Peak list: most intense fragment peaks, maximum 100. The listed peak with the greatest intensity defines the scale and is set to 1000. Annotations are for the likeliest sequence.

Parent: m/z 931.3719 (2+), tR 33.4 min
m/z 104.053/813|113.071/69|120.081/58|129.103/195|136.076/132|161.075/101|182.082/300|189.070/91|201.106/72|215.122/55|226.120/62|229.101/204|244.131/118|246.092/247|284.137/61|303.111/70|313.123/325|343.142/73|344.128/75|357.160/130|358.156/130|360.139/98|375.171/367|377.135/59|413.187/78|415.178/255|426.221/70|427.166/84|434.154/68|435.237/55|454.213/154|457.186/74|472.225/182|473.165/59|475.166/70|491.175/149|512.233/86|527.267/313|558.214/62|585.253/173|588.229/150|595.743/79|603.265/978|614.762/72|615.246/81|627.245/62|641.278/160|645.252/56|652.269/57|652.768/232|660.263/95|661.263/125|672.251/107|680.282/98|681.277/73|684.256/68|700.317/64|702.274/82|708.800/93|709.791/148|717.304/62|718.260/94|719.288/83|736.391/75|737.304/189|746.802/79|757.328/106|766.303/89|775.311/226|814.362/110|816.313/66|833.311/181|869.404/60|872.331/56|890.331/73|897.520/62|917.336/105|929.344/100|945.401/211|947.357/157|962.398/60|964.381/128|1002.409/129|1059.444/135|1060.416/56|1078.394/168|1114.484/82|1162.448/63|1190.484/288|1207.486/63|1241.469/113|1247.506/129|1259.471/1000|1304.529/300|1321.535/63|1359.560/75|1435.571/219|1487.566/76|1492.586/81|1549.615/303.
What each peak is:
104.053 → immonium M
136.076 → immonium Y
161.075 → GM-CO internal
182.082 → y1
189.070 → GM internal
201.106 → MP-CO internal
226.120 → b2-H2O
229.101 → MP internal
244.131 → b2
246.092 → GGM internal
303.111 → GGMG internal
313.123 → y2
343.142 → MPGG internal
344.128 → DMP internal
357.160 → b3-H2O
375.171 → b3
377.135 → MGGM internal
427.166 → y4
454.213 → b4-H2O
457.186 → PGGMGG internal
472.225 → b4
475.166 → DMPM internal
585.253 → b5-H2O
595.743 → b12²⁺
603.265 → b5
615.246 → b13-H2O²⁺
652.768 → b14²⁺
672.251 → y7
700.317 → b6
746.802 → b16²⁺
766.303 → b17-H2O²⁺
775.311 → b17²⁺
814.362 → b8
917.336 → y10
945.401 → b9
1059.444 → b11
1190.484 → b12
1247.506 → b13
1259.471 → y14
1304.529 → b14
1435.571 → b15
1487.566 → y16
1492.586 → b16
1549.615 → b17
Candidate peptides:
#1 KDMPMPGGMGGMGGMGGMY	99%
Modifications: none
Calculated monoisotopic mass: 1860.7159 Da
Precursor mass error: +7.1 ppm
Intensity explained: 61%
Bond coverage: 15 of 18
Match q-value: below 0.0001
Protein match: Chaperonin GroEL (groEL, Q72AL6)
Neutral mass: 1860.729 Da
Residues the ladder does not order: K1-D2

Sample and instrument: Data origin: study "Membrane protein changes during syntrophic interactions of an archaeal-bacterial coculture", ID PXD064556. Species listed for the study: Nitratidesulfovibrio vulgaris str. Hildenborough and Methanococcus maripaludis S2. Digested with trypsin. Run on Orbitrap Exploris 480, fragmented with HCD.